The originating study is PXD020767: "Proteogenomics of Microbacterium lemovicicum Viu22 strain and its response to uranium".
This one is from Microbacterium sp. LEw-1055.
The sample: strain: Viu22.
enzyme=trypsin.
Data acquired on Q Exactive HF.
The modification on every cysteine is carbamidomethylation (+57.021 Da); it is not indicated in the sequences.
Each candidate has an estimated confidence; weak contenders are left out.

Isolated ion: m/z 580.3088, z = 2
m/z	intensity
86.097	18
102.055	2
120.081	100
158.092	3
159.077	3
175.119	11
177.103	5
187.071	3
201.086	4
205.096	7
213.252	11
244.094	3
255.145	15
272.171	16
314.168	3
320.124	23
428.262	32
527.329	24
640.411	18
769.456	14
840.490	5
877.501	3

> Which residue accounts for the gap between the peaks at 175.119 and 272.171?
For a gap of 97.052, the match is proline (P), with residue mass 97.053.

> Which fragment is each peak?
[(175.119, "y1+ +R"), (272.171, "y2+ +P"), (428.262, "y4+ +GV"), (527.329, "y5+ +V"), (640.411, "y6+ +L"), (769.456, "y7+ +E"), (840.490, "y8+ +A"), (205.096, "b2+ +FG"), (320.124, "b3+ +D"), (158.092, "y1-NH3+"), (255.145, "y2-NH3+"), (177.103, "a2+"), (159.077, "DA-CO internal"), (187.071, "DA internal"), (201.086, "AE internal"), (244.094, "GDA internal"), (314.168, "AEL internal"), (86.097, "immonium L/I"), (102.055, "immonium E"), (120.081, "immonium F")]

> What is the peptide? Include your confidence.
FGDAELVGVPR
Assignment confidence: very strong

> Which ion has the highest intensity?
You are looking at immonium F at m/z 120.081, which corresponds to the immonium ion of phenylalanine.

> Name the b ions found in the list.
b2 and b3.